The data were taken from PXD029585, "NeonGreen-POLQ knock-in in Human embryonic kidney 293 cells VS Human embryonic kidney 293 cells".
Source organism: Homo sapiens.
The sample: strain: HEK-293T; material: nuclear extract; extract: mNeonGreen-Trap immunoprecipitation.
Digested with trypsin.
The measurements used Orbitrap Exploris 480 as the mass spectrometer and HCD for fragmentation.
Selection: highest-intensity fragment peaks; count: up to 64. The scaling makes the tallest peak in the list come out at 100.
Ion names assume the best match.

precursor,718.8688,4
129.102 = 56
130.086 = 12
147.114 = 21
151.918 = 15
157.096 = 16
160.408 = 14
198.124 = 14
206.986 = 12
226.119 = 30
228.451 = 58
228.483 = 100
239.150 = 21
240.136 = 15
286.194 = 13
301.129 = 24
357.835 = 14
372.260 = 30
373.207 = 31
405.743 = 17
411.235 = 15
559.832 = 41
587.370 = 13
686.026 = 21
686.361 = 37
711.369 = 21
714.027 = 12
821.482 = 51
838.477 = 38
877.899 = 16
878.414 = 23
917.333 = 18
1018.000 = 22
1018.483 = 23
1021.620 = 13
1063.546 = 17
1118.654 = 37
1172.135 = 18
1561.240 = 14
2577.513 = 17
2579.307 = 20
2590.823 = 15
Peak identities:
- 147.11: y1+
- 372.26: y3+
- 821.48: y7+
- 1021.62: y9+
- 1118.65: y10+
- 559.83: y10++
- 1018.00: y18++
- 838.48: b7+
- 877.90: b15++
- 129.10: y1-H2O+
- 130.09: y1-NH3+
- 239.15: b2-H2O+
- 240.14: b2-NH3+
- 411.24: b7-NH3++
Possible identities:
#1 KQKPQEVPQENGM(+15.99)EDPSISFSKPKK (90%)
Elemental formula: C124H202N34O42S; Calculated monoisotopic mass: 2871.4437 Da; Error: +0.8 ppm; Backbone bonds with an ion: 6 of 24; Observed mass: 2871.446 Da; Residues the ladder does not order: K1-V7, P8-D15, S17-I18, S19-K22, P23-K24